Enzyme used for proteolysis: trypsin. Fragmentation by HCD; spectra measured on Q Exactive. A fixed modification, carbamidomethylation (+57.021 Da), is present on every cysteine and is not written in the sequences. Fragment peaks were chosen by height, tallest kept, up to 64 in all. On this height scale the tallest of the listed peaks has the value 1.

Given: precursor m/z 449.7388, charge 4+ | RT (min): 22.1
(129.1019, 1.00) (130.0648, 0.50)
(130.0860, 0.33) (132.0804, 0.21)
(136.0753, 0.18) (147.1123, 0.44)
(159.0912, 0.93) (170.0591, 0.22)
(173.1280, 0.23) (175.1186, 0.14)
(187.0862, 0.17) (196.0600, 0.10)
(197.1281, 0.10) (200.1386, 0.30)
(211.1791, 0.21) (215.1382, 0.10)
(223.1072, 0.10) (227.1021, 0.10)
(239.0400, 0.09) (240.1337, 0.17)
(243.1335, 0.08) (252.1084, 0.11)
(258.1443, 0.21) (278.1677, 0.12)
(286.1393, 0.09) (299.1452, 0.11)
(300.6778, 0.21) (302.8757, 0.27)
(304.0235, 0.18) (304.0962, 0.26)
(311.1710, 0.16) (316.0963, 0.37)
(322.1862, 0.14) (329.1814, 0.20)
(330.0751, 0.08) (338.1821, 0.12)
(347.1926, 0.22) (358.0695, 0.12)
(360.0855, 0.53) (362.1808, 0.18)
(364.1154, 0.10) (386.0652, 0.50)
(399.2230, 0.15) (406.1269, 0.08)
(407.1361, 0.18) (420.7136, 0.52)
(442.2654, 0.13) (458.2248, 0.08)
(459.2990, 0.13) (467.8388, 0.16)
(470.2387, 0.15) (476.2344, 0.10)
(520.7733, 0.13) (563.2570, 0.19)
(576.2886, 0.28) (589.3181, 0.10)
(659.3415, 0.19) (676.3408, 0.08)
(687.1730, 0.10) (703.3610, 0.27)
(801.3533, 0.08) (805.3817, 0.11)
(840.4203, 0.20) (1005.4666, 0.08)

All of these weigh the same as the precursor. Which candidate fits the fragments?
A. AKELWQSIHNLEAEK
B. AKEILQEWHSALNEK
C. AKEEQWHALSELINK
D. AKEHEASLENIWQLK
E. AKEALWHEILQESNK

Candidate A, AKELWQSIHNLEAEK.

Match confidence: 0.99
Fragment matches: y1-H2O at 129.1019, y1-NH3 at 130.0860, y1 at 147.1123, Imm-W at 159.0912, b2 at 200.1386, y2-H2O at 258.1443, b3-H2O at 311.1710, b3 at 329.1814, internal-SIH at 338.1821, y3 at 347.1926, y7 2+ at 420.7136, b4 at 442.2654, y4-H2O at 458.2248, y4 at 476.2344, y9 2+ at 520.7733, y10-NH3 2+ at 576.2886, y5 at 589.3181, y6 at 703.3610, y7 at 840.4203